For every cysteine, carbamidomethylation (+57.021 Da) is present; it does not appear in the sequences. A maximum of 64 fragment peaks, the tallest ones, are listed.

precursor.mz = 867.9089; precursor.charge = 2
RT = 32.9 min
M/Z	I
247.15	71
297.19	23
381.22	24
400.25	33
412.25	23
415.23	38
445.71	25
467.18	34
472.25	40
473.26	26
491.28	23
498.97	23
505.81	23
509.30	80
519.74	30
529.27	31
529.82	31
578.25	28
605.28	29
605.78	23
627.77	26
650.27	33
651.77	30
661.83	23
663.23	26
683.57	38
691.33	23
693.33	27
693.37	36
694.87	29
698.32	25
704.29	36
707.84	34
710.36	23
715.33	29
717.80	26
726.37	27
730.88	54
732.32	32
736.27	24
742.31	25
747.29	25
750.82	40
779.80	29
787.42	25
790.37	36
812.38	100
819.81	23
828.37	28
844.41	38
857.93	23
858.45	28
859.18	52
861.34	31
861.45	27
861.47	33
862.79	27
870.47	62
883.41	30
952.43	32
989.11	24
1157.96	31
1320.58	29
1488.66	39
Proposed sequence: TAPAPAPTTDPWGGPAPM (prob. 90%)
Chemical formula: C78H115N19O24S
Intensity explained: 28%
Cleavages seen: 7 of 17
Organism: Homo sapiens
Neutral mass: 1733.803 Da
Order not shown by the fragments: T1-A6, P7-D10, P15-A16, P17-M18
Assignments: 247.15 y2, 415.23 y4, 472.25 y5, 491.28 b6-H2O, 509.30 b6, 529.27 y6, 578.25 a7, 698.32 y7-NH3, 715.33 y7, 812.38 y8, 859.18 precursor-H2O++, 1320.58 b14, 1488.66 b16

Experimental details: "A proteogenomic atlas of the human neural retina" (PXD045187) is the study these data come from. Sample origin: Homo sapiens. Recorded for this sample: material: neural retina; clinical group: healthy (no visual impairment). The proteins underwent chymotrypsin digestion. Instrument used: timsTOF Pro 2. Fragments were measured at unit resolution, so match them within 0.5 m/z.